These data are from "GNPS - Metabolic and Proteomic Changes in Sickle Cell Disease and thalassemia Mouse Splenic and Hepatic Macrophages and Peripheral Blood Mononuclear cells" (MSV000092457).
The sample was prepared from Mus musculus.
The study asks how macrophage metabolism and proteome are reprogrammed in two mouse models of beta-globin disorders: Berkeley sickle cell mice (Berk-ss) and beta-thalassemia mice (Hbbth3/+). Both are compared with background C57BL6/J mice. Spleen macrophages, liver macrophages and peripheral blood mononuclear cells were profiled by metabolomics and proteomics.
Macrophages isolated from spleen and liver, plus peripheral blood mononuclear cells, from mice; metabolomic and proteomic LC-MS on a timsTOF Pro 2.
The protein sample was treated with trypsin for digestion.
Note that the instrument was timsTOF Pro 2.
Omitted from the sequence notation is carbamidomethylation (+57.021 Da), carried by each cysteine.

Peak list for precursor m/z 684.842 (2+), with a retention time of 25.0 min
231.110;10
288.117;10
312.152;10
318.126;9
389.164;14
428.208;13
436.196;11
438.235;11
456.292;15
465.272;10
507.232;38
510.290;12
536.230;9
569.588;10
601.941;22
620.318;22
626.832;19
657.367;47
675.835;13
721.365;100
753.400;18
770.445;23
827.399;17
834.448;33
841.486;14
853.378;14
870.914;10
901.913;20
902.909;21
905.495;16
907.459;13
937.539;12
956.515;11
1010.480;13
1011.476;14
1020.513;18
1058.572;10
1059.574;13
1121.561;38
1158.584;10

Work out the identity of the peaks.
- y3 +M(+15.99)NR, 436.196
- y4 +A, 507.232
- y5 +L, 620.318
- y6 +T, 721.365
- y7 +I, 834.448
- y6-CH4SO, 657.367
- y7-CH4SO, 770.445
- y8-CH4SO, 841.486
- b2-H2O, 231.110

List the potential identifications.
FTTNAITLAM(+15.99)NR
Estimated confidence: 0.99

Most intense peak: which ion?
m/z 721.365 is y6: the last 6 residues (TLAMNR), charge 1+.

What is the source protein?
Proteasome subunit beta type-9 (Psmb9, P28076), residues 174 to 185.

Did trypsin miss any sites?
No, none.